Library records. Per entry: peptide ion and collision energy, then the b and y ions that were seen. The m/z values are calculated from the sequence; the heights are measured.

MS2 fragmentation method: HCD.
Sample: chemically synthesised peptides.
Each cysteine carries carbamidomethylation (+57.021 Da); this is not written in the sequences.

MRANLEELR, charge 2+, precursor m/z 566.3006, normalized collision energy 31
175.119 <37> [y1]
288.149 <8> [b2]
288.203 <89> [y2]
417.246 <17> [y3]
422.703 <1> [b7++]
473.229 <3> [b4]
500.780 <3> [y8++]
546.288 <8> [y4]
586.313 <6> [b5]
659.372 <5> [y5]
715.356 <27> [b6]
773.415 <11> [y6]
844.398 <100> [b7]
957.482 <15> [b8]

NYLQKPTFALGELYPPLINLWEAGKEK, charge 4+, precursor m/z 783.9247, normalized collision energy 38
147.113 <10> [y1]
276.155 <10> [y2]
278.114 <36> [b2]
391.198 <38> [b3]
404.250 <6> [y3]
461.272 <12> [y4]
496.764 <2> [b8++]
519.256 <7> [b4]
532.309 <27> [y5]
594.325 <4> [y10++]
617.335 <2> [b11++]
647.351 <2> [b5]
650.867 <2> [y11++]
661.352 <17> [y6]
699.393 <20> [y12++]
747.919 <100> [y13++]
797.098 <2> [y21+++]
829.451 <7> [y14++]
845.452 <5> [b7]
847.431 <22> [y7]
950.514 <3> [y16++]
960.515 <10> [y8]
973.525 <2> [b17++]
992.520 <6> [b8]
1035.567 <5> [y18++]
1063.557 <11> [b9]
1074.558 <20> [y9]
1176.641 <2> [b10]
1187.642 <12> [y10]
1233.663 <4> [b11]
1300.726 <7> [y11]
1362.705 <3> [b12]
1397.779 <24> [y12]
1494.832 <17> [y13]

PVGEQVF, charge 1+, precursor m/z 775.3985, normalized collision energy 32
166.086 <21> [y1]
197.128 <42> [b2]
254.150 <28> [b3]
383.193 <60> [b4]
511.251 <100> [b5]
610.320 <50> [b6]

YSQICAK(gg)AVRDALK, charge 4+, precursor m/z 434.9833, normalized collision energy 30
147.113 <40> [y1]
251.103 <13> [b2]
260.197 <11> [y2]
331.234 <16> [y3]
351.219 <3> [y6++]
379.161 <14> [b3]
386.737 <17> [y7++]
415.896 <10> [y10+++]
492.245 <6> [b4]
507.806 <23> [y8++]
543.325 <50> [y9++]
602.362 <10> [y5]
623.340 <100> [y10++]
679.882 <77> [y11++]
701.430 <5> [y6]
772.468 <16> [y7]
1014.605 <6> [y8]
1085.643 <6> [y9]

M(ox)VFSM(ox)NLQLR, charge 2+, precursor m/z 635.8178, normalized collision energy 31
175.119 <17> [y1]
247.111 <46> [b2]
288.203 <15> [y2]
394.180 <37> [b3]
395.716 <2> [y6++]
416.262 <21> [y3]
439.232 <4> [y7++]
481.212 <2> [b4]
512.766 <10> [y8++]
529.346 <9> [y4]
562.300 <2> [y9++]
643.389 <27> [y5]
790.424 <17> [y6]
877.456 <69> [y7]
1024.524 <100> [y8]
1123.593 <6> [y9]

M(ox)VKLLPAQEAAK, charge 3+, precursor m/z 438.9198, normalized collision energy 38
147.113 <66> [y1]
218.150 <52> [y2]
244.649 <2> [b4++]
247.111 <55> [b2]
289.187 <62> [y3]
349.717 <3> [b6++]
357.693 <31> [y7++]
375.206 <36> [b3]
418.230 <47> [y4]
488.290 <100> [b4]
546.288 <42> [y5]
601.374 <55> [b5]
617.325 <83> [y6]
714.378 <54> [y7]
769.464 <4> [b7]
827.462 <3> [y8]

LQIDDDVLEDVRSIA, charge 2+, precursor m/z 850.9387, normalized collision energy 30
242.150 <100> [b2]
355.234 <8> [b3]
446.272 <12> [y4]
470.261 <3> [b4]
545.341 <29> [y5]
585.288 <3> [b5]
660.367 <15> [y6]
700.315 <4> [b6]
749.873 <2> [b13++]
789.410 <20> [y7]
799.383 <4> [b7]
902.494 <32> [y8]
912.467 <2> [b8]
1001.563 <11> [y9]
1116.589 <10> [y10]
1231.616 <11> [y11]
1346.643 <28> [y12]
1459.728 <34> [y13]

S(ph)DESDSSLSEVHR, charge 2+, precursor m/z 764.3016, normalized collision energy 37
175.119 <53> [y1]
283.033 <7> [b2]
312.178 <41> [y2]
370.706 <2> [y6++]
411.246 <41> [y3]
412.075 <7> [b3]
414.222 <3> [y7++]
457.738 <3> [y8++]
515.252 <2> [y9++]
540.289 <27> [y4]
558.768 <3> [y10++]
627.321 <100> [y5]
740.405 <57> [y6]
827.437 <68> [y7]
914.469 <96> [y8]
1029.496 <54> [y9]
1116.528 <77> [y10]
1245.571 <5> [y11]
1360.598 <2> [y12]

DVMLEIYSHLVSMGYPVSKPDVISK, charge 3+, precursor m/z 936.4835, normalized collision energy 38
147.113 <19> [y1]
215.103 <100> [b2]
234.145 <42> [y2]
346.143 <67> [b3]
347.229 <16> [y3]
437.256 <7> [y8++]
446.297 <18> [y4]
459.227 <18> [b4]
535.316 <14> [y10++]
588.270 <23> [b5]
658.377 <90> [y6]
701.354 <12> [b6]
786.472 <12> [y7]
788.381 <5> [b14++]
864.417 <8> [b7]
873.504 <32> [y8]
951.449 <5> [b8]
972.572 <10> [y9]
1069.625 <42> [y10]
1088.508 <11> [b9]
1201.592 <18> [b10]
1232.688 <4> [y11]
1289.710 <7> [y12]
1300.661 <10> [b11]
1387.693 <7> [b12]
1507.782 <5> [y14]
1575.755 <7> [b14]
1606.851 <3> [y15]

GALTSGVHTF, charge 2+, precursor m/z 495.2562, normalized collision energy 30
129.066 <15> [b2]
166.086 <100> [y1]
242.150 <28> [b3]
267.134 <10> [y2]
343.198 <12> [b4]
374.685 <5> [y7++]
404.193 <27> [y3]
560.283 <21> [y5]
647.315 <56> [y6]
723.378 <6> [b8]
748.362 <76> [y7]
861.446 <9> [y8]

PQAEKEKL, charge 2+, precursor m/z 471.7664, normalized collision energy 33
132.102 <16> [y1]
226.119 <98> [b2]
260.197 <38> [y2]
297.156 <25> [b3]
389.239 <12> [y3]
406.219 <54> [b7++]
423.240 <8> [y7++]
426.198 <17> [b4]
517.334 <28> [y4]
554.293 <11> [b5]
646.377 <18> [y5]
683.336 <16> [b6]
717.414 <100> [y6]
811.431 <9> [b7]
845.473 <39> [y7]

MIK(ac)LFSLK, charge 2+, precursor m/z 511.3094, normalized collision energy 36
147.113 <29> [y1]
245.132 <15> [b2]
260.197 <13> [y2]
347.229 <36> [y3]
389.247 <4> [y6++]
415.237 <22> [b3]
445.789 <9> [y7++]
494.297 <41> [y4]
528.321 <3> [b4]
607.381 <45> [y5]
777.487 <100> [y6]
890.571 <19> [y7]

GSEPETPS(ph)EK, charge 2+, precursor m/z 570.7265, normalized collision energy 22
145.061 <8> [b2]
274.103 <15> [b3]
434.178 <72> [y7++]
498.700 <11> [y8++]
500.199 <4> [b5]
540.207 <19> [y4]
601.246 <8> [b6]
641.254 <8> [y5]
867.350 <100> [y7]
996.392 <3> [y8]